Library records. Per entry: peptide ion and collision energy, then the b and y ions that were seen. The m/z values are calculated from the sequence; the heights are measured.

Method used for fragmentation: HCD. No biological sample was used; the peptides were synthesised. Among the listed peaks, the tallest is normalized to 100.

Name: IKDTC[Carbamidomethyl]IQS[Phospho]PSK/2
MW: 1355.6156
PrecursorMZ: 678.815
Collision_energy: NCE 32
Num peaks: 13
147.113 37 y1
234.145 26 y2
242.186 36 b2
331.198 53 y3
357.213 27 b3
498.196 21 y4
618.292 14 b5
622.273 57 y10(2+)
731.376 9 b6
739.339 17 y6
859.434 8 b7
1000.417 38 y8
1115.444 100 y9

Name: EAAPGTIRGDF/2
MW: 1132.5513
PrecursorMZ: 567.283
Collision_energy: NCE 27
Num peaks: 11
166.086 3 y1
201.087 14 b2
272.124 6 b3
431.725 100 y8(2+)
467.243 15 y9(2+)
494.236 3 y4
607.320 5 y5
708.367 6 y6
765.389 16 y7
862.442 57 y8
933.479 7 y9

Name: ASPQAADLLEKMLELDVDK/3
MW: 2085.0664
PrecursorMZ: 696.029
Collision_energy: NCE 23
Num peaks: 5
159.076 27 b2
816.432 18 y14(2+)
851.950 36 y15(2+)
915.979 18 y16(2+)
964.506 100 y17(2+)

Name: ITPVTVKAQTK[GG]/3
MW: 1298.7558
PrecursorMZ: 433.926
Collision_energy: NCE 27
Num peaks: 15
215.139 100 b2
261.156 28 y1
362.203 30 y2
394.735 3 y6(2+)
445.259 23 y7(2+)
490.262 5 y3
494.793 12 y8(2+)
512.308 4 b5
543.319 90 y9(2+)
561.299 13 y4
611.376 4 b6
689.394 31 y5
788.462 16 y6
889.510 79 y7
988.579 12 y8